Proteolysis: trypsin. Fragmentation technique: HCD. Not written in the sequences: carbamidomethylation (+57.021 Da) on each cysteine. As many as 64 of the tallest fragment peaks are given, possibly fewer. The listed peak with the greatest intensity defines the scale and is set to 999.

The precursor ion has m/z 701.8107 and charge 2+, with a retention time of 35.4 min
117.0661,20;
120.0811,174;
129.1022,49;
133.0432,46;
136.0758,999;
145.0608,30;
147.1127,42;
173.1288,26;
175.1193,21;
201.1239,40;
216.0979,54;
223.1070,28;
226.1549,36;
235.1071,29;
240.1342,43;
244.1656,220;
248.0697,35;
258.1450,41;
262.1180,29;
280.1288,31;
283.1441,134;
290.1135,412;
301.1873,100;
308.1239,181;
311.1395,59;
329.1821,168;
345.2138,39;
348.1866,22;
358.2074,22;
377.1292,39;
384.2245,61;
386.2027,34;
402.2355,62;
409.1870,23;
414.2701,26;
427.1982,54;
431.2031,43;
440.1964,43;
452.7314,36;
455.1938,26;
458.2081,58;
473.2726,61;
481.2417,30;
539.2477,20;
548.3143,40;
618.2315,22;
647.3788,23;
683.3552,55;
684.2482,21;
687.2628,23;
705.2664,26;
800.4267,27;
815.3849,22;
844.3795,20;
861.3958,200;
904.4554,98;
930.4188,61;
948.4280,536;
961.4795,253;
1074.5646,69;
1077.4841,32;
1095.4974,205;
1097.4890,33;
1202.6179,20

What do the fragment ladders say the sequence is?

The precursor at m/z 701.8107, charge 2+, has a neutral mass of 1401.607 Da.

y ladder as read from the C-terminus, with water plus a proton (19.018) as the base:
y1 147.1127: +128.0949 = K
y2 244.1656: +97.0529 = P
y3 345.2138: +101.0482 = T
y4 402.2355: +57.0217 = G
y5 473.2726: +71.0371 = A
y ion 861.3958: +388.1232 = a gap (residues unknown)
y ion 948.4280: +87.0322 = S
y ion 1095.4974: +147.0694 = F
MH+ exceeds the last y ion by 307.12, corresponding to a gap that fits C(+57.02) + F (order open)

b ions: N-terminus first, starting mass one proton (1.007):
b2 145.0608: +144.0535 = a gap that fits G + S (order open)
b3 308.1239: +163.0631 = Y
b4 455.1938: +147.0699 = F

These singly charged ions give only part of the sequence: <144.0535>YFS<388.1232>AGTPK.

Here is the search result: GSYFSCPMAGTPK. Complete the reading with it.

GS weighs 144.053, for the gap of 144.0535.
C[Carbamidomethyl]PM weighs 388.124, for the gap of 388.1232.
Its calculated mass is 1401.606 Da, and the precursor gives 1401.607.

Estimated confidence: 99%
Peak identities: 117.0661 (a2) | 120.0811 (F immonium) | 129.1022 (y1-H2O) | 133.0432 (C(cam) immonium) | 136.0758 (Y immonium) | 145.0608 (b2) | 147.1127 (y1) | 226.1549 (y2-H2O) | 235.1071 (int FS) | 244.1656 (y2) | 248.0697 (int SC) | 280.1288 (a3) | 283.1441 (int YF-CO) | 290.1135 (b3-H2O) | 308.1239 (b3) | 311.1395 (int YF) | 345.2138 (y3) | 384.2245 (y4-H2O) | 402.2355 (y4) | 427.1982 (a4) | 431.2031 (y8²⁺) | 455.1938 (b4) | 458.2081 (int PMAGT) | 473.2726 (y5) | 539.2477 (y10-H2O²⁺) | 683.3552 (y7-H2O) | 684.2482 (b6-H2O) | 861.3958 (y8) | 930.4188 (y9-H2O) | 948.4280 (y9) | 1077.4841 (y10-H2O) | 1095.4974 (y10)